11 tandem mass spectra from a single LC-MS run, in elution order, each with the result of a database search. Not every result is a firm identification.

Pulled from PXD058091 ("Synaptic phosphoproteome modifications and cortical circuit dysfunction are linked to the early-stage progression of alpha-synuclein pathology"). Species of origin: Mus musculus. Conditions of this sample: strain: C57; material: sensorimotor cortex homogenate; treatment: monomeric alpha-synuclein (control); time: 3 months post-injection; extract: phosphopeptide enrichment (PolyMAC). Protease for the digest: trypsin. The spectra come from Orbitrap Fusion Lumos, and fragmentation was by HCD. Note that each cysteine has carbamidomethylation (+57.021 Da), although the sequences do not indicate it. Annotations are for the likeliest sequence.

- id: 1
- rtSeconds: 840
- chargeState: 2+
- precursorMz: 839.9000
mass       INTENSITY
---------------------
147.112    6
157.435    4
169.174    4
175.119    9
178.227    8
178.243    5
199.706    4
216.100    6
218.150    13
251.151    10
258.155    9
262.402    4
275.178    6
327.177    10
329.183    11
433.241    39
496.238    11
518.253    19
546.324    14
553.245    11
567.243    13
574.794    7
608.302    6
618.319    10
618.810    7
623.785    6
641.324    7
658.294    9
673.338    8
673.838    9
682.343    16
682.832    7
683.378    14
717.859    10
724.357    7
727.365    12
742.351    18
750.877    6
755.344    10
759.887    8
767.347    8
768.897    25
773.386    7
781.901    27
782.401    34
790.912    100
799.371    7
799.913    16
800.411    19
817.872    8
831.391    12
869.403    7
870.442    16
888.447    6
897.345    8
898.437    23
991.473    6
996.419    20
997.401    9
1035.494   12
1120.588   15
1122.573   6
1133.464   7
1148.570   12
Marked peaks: 147.112 y1 +K, 218.150 y2 +A, 433.241 y4 +SQ, 546.324 y5 +L, 683.378 y6 +H, 258.155 b2 +RT, 897.345 b7, 996.419 b8 +V, 1133.464 b9 +H, 567.243 b9^2, 623.785 b10^2 +L, 329.183 y3-NH3, 618.810 y11-H2O^2, 327.177 b3-H3PO4, 799.371 b7-H3PO4, 898.437 b8-H3PO4, 1035.494 b9-H3PO4, 518.253 b9-H3PO4^2, 1148.570 b10-H3PO4, 574.794 b10-H3PO4^2, 618.319 b11-H3PO4^2, 658.294 b11-H2O^2, 682.343 b12-H3PO4^2, 717.859 b13-H3PO4^2, 790.912 precursor-H3PO4^2, 831.391 precursor-NH3^2, 216.100 internal SQ, 251.151 internal HL
Plausible peptides:
#1 RTS[Phospho]TQENVHLSQAK (prob. 0.70)
#2 RTST[Phospho]QENVHLSQAK (prob. 0.20)
These differ only in where the modification sits.
Protein match: Membrane-bound glycerophospholipid O-acyltransferase 2 (Mboat2, Q8R3I2) | Protein positions: 470-483

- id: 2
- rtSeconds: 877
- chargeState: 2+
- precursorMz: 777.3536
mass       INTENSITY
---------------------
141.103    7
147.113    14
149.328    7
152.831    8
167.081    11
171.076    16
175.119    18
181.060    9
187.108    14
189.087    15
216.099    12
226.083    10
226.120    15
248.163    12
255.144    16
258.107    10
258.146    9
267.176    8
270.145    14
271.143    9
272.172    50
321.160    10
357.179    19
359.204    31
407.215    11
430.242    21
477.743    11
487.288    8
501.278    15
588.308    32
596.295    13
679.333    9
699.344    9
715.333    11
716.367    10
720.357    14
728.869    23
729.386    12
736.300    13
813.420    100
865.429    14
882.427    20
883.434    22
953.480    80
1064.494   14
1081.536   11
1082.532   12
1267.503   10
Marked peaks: 175.119 y1 +R, 272.172 y2 +P, 359.204 y3 +S, 430.242 y4 +A, 501.278 y5 +A, 588.308 y6 +S, 716.367 y7 +Q, 813.420 y8 +P, 407.215 y8^2, 187.108 b2 +VS, 255.144 y2-NH3, 699.344 y7-NH3, 953.480 y10-H3PO4, 1081.536 y11-H3PO4, 270.145 b3-H2O, 357.179 b4-H2O, 171.076 internal ST-H2O, 189.087 internal ST, 216.099 internal SQ, 226.120 internal PQ, 1082.532 y11-H3PO4 iso1
Plausible peptides:
#1 VSTSQAS[Phospho]PQSAASPR (prob. 0.99)
Modifications: phosphorylation on S7 | Protein match: RB1-inducible coiled-coil protein 1 (Rb1cc1, Q9ESK9) | Protein positions: 640-654

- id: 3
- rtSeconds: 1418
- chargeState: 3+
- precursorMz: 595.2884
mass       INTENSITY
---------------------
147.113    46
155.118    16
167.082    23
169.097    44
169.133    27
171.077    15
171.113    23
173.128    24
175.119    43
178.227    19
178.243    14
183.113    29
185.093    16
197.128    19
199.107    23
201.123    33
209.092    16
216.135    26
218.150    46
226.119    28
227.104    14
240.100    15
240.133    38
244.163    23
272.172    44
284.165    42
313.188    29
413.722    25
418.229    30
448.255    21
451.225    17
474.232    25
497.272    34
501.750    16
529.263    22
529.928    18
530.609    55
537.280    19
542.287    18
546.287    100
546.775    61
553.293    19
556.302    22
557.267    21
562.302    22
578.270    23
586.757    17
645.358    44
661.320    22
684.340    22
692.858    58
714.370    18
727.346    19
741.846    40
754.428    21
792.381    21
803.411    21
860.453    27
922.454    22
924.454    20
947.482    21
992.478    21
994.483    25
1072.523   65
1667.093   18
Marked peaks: 147.113 y1 +K, 218.150 y2 +A, 418.229 y4 +AE, 546.287 y5 +Q, 645.358 y6 +V, 860.453 y9 +GSA, 741.846 y14^2, 201.123 b2 +LS, 529.263 y5-NH3, 1072.523 y11-H3PO4, 692.858 y14-H3PO4^2, 183.113 b2-H2O, 284.165 b3-H2O, 413.722 b8-H3PO4^2, 173.128 a2, 313.188 internal PSK
Plausible peptides:
#1 LSTPSKT[Phospho]EGSAVQAEAK (prob. 0.85)
#2 LSTPS[Phospho]KTEGSAVQAEAK (prob. 0.05)
#3 LSTPSKTEGS[Phospho]AVQAEAK (prob. 0.05)
These differ only in where the modification sits.
Modifications: phosphorylation on T7 | Protein match: Arf-GAP with GTPase, ANK repeat and PH domain-containing protein 2 (Agap2, Q3UHD9) | Protein positions: 832-848

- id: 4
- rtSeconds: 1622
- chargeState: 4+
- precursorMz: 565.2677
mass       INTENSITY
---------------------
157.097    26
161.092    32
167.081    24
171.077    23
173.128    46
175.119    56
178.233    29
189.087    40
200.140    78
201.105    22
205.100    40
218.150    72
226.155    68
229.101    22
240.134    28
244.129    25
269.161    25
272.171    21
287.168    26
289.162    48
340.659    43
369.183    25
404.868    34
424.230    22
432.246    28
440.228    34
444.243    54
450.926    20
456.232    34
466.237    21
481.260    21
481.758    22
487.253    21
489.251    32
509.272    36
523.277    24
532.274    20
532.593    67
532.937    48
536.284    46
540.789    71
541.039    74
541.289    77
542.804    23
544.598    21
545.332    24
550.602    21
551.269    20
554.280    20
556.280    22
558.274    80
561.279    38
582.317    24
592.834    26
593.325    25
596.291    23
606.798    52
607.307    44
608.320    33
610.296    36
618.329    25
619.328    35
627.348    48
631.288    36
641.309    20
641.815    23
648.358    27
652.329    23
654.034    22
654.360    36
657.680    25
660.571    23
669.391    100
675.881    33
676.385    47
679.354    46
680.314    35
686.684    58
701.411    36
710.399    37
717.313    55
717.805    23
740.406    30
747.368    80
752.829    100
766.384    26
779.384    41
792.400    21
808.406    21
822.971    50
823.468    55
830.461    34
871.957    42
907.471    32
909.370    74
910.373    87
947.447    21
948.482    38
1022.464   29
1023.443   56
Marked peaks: 175.119 y1 +R, 456.232 y4 +SGH, 747.368 y7 +PGH, 947.447 y9 +AE, 558.274 y11^2 +PA, 606.798 y12^2 +P, 404.868 y12^3, 369.183 b3 +RPD, 440.228 b4 +A, 608.320 b6 +PA, 679.354 b7 +A, 766.384 b8 +S, 641.309 y13-H3PO4^2, 948.482 b10-H3PO4, 523.277 b11-H3PO4^2, 641.815 y13-H3PO4^2 iso1
Plausible peptides:
#1 RPDAPAASLS[Phospho]PPAAEPGHSGHR (prob. 0.95)
Modifications: phosphorylation on S10 | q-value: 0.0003 | Protein match: Smad nuclear-interacting protein 1 (Snip1, Q8BIZ6) | Protein positions: 41-62

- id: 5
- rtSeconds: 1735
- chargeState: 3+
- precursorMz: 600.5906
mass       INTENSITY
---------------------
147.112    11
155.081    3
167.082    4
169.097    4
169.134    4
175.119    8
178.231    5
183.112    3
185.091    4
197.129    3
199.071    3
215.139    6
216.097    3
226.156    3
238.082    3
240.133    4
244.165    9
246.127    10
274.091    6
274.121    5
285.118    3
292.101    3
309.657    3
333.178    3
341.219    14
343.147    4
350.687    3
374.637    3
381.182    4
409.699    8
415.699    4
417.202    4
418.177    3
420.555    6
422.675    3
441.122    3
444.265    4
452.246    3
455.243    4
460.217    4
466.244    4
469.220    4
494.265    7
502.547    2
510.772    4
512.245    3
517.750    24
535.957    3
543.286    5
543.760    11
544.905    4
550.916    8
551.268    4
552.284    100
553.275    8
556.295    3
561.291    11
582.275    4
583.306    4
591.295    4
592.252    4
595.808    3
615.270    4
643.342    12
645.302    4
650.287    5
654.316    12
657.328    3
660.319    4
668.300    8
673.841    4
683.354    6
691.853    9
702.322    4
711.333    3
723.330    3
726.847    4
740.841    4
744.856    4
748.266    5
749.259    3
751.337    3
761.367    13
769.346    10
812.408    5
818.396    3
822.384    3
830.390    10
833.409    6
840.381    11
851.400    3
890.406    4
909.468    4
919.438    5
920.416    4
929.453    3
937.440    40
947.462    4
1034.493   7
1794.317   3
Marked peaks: 175.119 y1 +R, 466.244 y4 +FGS, 553.275 y5 +S, 654.316 y6 +T, 769.346 y7 +D, 840.381 y8 +A, 937.440 y9 +P, 469.220 y9^2, 1034.493 y10 +P, 517.750 y10^2, 751.337 y7-H2O, 822.384 y8-H2O, 919.438 y9-H2O, 920.416 y9-NH3, 460.217 y9-H2O^2, 668.300 b7-H3PO4, 748.266 b7-H2O, 749.259 b7-NH3
Plausible peptides:
#1 QGS[Phospho]PTQSPPADTSFGSR (prob. 0.60)
#2 QGSPT[Phospho]QSPPADTSFGSR (prob. 0.20)
#3 QGSPTQS[Phospho]PPADTSFGSR (prob. 0.20)
These differ only in where the modification sits.
Protein match: Regulating synaptic membrane exocytosis protein 1 (Rims1, Q99NE5) | Protein positions: 1021-1037

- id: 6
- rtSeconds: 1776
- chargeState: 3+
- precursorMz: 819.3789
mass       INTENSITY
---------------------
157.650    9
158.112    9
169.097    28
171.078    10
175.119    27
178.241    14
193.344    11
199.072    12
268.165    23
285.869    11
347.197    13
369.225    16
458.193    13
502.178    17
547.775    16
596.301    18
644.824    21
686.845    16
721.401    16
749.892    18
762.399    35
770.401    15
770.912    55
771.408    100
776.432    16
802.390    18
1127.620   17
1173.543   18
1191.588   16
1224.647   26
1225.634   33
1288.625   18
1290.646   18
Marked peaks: 175.119 y1 +R, 547.775 y9^2, 1191.588 y10 +P, 596.301 y10^2, 1288.625 y11 +P, 644.824 y11^2, 1224.647 y11-CH4SO, 686.845 y12-NH3^2, 199.072 b2-H2O, 502.178 b5-H3PO4, 268.165 internal PAV
Plausible peptides:
#1 [Acetyl]-SSDTS[Phospho]PAVVTTPPPPSM[Oxidation]PHKER (prob. 0.30)
#2 [Acetyl]-S[Phospho]SDTSPAVVTTPPPPSM[Oxidation]PHKER (prob. 0.10)
#3 [Acetyl]-SS[Phospho]DTSPAVVTTPPPPSM[Oxidation]PHKER (prob. 0.10)
These differ only in where the modification sits.

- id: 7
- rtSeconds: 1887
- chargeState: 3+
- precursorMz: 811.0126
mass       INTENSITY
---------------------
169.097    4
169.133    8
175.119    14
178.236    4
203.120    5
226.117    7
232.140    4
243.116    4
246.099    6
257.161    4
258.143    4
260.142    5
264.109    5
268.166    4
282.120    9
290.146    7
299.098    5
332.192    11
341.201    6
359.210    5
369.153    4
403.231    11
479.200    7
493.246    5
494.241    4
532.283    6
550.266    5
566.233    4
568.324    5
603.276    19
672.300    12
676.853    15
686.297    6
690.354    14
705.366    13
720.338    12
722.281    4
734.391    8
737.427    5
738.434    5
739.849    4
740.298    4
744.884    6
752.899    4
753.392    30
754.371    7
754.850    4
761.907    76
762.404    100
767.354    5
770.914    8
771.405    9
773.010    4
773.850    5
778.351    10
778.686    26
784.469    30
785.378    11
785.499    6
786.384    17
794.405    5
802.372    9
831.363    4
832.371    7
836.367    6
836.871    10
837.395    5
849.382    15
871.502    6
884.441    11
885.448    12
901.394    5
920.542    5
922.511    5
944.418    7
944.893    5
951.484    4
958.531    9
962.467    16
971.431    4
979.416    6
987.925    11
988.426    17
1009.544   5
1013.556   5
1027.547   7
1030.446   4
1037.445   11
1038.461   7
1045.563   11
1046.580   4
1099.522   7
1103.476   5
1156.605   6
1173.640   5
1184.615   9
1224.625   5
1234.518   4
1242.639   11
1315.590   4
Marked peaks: 332.192 y3 +GQK, 403.231 y4 +A, 532.283 y5 +E, 720.338 y7 +GM, 849.382 y8 +E, 962.467 y9 +L, 1099.522 y10 +H, 550.266 y10^2, 1315.590 y12 +SE, 260.142 b2 +KM, 359.210 b3 +V, 257.161 y2-H2O, 258.143 y2-NH3, 831.363 y8-H2O, 836.367 y16-H3PO4^2, 944.418 y18-H3PO4^2, 987.925 y19-H3PO4^2, 1037.445 y20-H3PO4^2, 243.116 b2-NH3, 341.201 b3-H2O, 1234.518 b12-H3PO4, 686.297 b13-H3PO4^2, 901.394 b17-H3PO4^2, 778.351 precursor-H3PO4^3, 778.686 precursor-H3PO4^3 iso1, 836.871 y16-H3PO4^2 iso1, 988.426 y19-H3PO4^2 iso1
Plausible peptides:
#1 KMVSSEGS[Phospho]TESEHLEGMEAGQK (prob. 0.50)
#2 KMVSSEGST[Phospho]ESEHLEGMEAGQK (prob. 0.30)
#3 KMVSSEGSTES[Phospho]EHLEGMEAGQK (prob. 0.10)
#4 KMVSS[Phospho]EGSTESEHLEGMEAGQK (prob. 0.05)
These differ only in where the modification sits.
Protein match: Liprin-alpha-2 (Ppfia2, Q8BSS9) | Protein positions: 229-250

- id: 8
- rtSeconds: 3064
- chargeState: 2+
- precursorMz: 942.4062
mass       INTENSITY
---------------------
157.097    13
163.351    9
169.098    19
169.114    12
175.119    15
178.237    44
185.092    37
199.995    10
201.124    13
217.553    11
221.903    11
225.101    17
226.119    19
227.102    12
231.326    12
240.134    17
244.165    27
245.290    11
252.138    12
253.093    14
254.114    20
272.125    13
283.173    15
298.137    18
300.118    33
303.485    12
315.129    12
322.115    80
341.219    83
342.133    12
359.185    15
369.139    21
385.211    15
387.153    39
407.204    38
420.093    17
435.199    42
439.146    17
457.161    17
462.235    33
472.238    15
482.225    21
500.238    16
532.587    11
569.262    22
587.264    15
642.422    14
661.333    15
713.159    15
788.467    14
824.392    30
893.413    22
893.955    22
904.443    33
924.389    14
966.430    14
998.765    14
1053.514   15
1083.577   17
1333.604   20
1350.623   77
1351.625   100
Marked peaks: 244.165 y2 +PK, 341.219 y3 +P, 904.443 y8, 185.092 b2 +SP, 272.125 b3 +S, 387.153 b4 +D, 500.238 b5 +L, 587.264 b6 +S, 254.114 b3-H2O, 369.139 b4-H2O, 482.225 b5-H2O, 569.262 b6-H2O, 157.097 a2, 472.238 a5, 893.413 precursor-H3PO4^2, 300.118 internal PSD
Plausible peptides:
#1 SPSDLSPES[Phospho]PVLSS[Phospho]PPK (prob. 0.55)
#2 SPSDLS[Phospho]PESPVLSS[Phospho]PPK (prob. 0.25)
#3 SPSDLSPES[Phospho]PVLS[Phospho]SPPK (prob. 0.15)
#4 SPSDLS[Phospho]PESPVLS[Phospho]SPPK (prob. 0.05)
These differ only in where the modification sits.

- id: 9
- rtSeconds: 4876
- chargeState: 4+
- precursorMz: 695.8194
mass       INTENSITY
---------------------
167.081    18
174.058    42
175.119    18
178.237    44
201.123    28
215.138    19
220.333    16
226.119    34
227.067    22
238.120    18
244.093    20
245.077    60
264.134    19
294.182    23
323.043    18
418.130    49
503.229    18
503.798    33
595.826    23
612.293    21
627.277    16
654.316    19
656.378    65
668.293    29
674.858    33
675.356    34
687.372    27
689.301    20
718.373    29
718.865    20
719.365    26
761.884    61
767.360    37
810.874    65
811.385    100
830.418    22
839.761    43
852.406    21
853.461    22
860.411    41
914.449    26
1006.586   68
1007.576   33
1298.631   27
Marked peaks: 294.182 y2 +FK, 656.378 y6, 1006.586 y9 +PPR, 503.798 y9^2, 767.360 y14^2, 810.874 y15^2 +S, 860.411 y16^2 +V, 174.058 b1 +[Acetyl]-M, 418.130 b3 +ED, 595.826 y11-H3PO4^2, 674.858 y13-H3PO4^2, 718.373 y14-H3PO4^2, 761.884 y15-H3PO4^2, 675.356 y13-H3PO4^2 iso1
Plausible peptides:
#1 [Acetyl]-MEDIDQSSLVSSSADS[Phospho]PPRPPPAFK (prob. 0.85)
Modifications: acetylation on the N-terminus and phosphorylation on S16 | Protein match: Reticulon-4 (Rtn4, Q99P72) | Protein positions: 1-25

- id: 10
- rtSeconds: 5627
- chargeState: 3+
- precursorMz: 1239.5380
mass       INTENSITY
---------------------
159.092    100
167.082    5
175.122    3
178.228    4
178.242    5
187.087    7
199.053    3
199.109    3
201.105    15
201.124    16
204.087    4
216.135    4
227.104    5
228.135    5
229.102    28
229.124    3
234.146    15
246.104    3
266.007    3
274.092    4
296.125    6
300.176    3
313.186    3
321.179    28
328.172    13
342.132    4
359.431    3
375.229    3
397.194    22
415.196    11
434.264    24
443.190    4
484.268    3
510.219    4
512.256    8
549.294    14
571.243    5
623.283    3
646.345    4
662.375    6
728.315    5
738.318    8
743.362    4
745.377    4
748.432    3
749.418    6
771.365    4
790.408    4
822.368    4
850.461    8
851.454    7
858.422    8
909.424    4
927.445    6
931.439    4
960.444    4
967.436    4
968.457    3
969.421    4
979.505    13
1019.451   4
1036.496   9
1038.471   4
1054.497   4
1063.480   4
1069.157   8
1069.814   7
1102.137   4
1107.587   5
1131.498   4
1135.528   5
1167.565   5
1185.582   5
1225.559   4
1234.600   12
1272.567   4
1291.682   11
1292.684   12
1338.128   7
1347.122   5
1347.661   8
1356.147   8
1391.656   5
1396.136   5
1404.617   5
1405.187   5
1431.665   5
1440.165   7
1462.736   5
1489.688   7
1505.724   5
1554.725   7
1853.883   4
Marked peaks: 234.146 y2 +SK, 321.179 y3 +S, 434.264 y4 +I, 549.294 y5 +D, 662.375 y6 +L, 749.418 y7 +S, 850.461 y8 +T, 979.505 y9 +E, 1107.587 y10 +K, 1291.682 y12 +PS, 646.345 y12^2, 1019.451 y18^2, 1404.617 y25^2, 229.124 b2 +DL, 415.196 b3 +W, 512.256 b4 +P, 216.135 y2-H2O, 745.377 y14-H3PO4^2, 967.436 y17-NH3^2, 1225.559 y22-NH3^2, 1347.122 y24-H2O^2, 1396.136 y25-NH3^2, 397.194 b3-H2O, 201.124 a2, 199.109 internal PE-CO, 201.105 internal PM-CO, 227.104 internal PE, 229.102 internal PM, 328.172 internal PMV, 342.132 internal PED, 571.243 internal PEDTQ, 159.092 imm(W), 1292.684 y12 iso1
Plausible peptides:
#1 DLWPMVS[Phospho]PEDTQSLSFSEES[Phospho]PSKETSLDISSK (prob. 0.70)

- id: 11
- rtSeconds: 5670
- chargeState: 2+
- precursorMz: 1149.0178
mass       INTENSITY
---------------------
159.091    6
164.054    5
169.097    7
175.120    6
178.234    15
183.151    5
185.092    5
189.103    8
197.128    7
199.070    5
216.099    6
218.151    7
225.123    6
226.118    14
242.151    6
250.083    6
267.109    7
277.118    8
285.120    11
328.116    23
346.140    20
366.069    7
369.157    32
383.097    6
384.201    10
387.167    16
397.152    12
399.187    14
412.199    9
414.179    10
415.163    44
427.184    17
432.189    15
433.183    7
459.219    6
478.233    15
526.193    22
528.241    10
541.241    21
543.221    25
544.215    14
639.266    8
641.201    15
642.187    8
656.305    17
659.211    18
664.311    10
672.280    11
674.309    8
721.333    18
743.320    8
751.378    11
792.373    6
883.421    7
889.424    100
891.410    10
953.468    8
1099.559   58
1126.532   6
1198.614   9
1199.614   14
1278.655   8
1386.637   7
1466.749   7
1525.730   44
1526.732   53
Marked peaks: 218.151 y2 +AK, 478.233 y4 +EM, 664.311 y5 +W, 721.333 y6 +G, 792.373 y7 +A, 889.424 y8 +P, 1099.559 y10 +PL, 1198.614 y11 +V, 1525.730 y14 +PDD, 216.099 b2 +QS, 383.097 b3 +S[Phospho], 659.211 b5 +FE, 199.070 b2-NH3, 285.120 b3-H3PO4, 366.069 b3-NH3, 432.189 b4-H3PO4, 641.201 b5-H2O, 642.187 b5-NH3, 674.309 b6-H3PO4, 226.118 internal PAG, 328.116 internal PDD, 412.199 internal PAGW, 427.184 internal PDDV, 541.241 internal PAGWE, 672.280 internal PAGWEM, 159.091 imm(W), 1199.614 y11 iso1, 1526.732 y14 iso1
Plausible peptides:
#1 QSS[Phospho]FEIPDDVPLPAGWEMAK (prob. 0.95)
Modifications: phosphorylation on S3 | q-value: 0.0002 | Protein match: Transcriptional coactivator YAP1 (Yap1, P46938) | Protein positions: 147-166